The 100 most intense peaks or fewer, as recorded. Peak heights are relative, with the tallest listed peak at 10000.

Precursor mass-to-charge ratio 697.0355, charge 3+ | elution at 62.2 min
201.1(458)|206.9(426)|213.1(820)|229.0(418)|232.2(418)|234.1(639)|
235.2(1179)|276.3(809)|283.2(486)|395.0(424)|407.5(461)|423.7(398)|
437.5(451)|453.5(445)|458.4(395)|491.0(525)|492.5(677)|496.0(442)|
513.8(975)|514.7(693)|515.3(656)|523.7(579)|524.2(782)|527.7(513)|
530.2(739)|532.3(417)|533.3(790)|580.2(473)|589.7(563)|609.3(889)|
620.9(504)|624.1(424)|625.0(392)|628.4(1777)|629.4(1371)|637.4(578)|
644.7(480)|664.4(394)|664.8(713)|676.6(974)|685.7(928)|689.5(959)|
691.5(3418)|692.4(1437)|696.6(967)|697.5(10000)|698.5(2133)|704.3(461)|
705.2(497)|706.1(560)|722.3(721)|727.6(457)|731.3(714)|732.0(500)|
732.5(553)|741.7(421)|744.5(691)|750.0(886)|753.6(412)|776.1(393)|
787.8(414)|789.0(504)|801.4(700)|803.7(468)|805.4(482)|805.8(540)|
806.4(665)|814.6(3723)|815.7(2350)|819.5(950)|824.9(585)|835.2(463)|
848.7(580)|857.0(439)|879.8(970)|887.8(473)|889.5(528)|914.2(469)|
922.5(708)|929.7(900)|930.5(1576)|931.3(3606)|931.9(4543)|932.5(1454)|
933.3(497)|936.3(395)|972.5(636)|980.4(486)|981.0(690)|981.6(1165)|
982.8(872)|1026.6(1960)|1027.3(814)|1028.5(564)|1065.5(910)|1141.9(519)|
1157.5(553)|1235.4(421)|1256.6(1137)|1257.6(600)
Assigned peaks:
515.3,y(4)
628.4,y(5)
727.6,y(6)
814.6,y(7)
929.7,y(8)
1026.6,y(9)
513.8,y(9)++
750.0,y(13)++
931.9,y(16)++
981.0,y(17)++
532.3,b(9)++
691.5,p-H2O+++
815.7,y(7) M+1
Candidate sequences:
1. KVSFEDKDNPDSVLNLLR (99%)
Chemical formula: C91H149N25O31 | Theoretical neutral mass: 2088.0851 Da | Mass error: -0.2 ppm | Cleavages seen: 9 of 17 | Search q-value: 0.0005 | Order not fixed by the main ion series: S3-E5, D6-N9, N15-R18

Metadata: The sample material stems from Arabidopsis thaliana. Sample details: genotype: DCS6 overexpression (YFP tag); treatment: immunoprecipitation bait DCS6 (YFP tag). Digestion was done with trypsin. Instrument: Orbitrap Fusion, HCD. Low-resolution MS/MS; allow 0.5 m/z on fragment masses.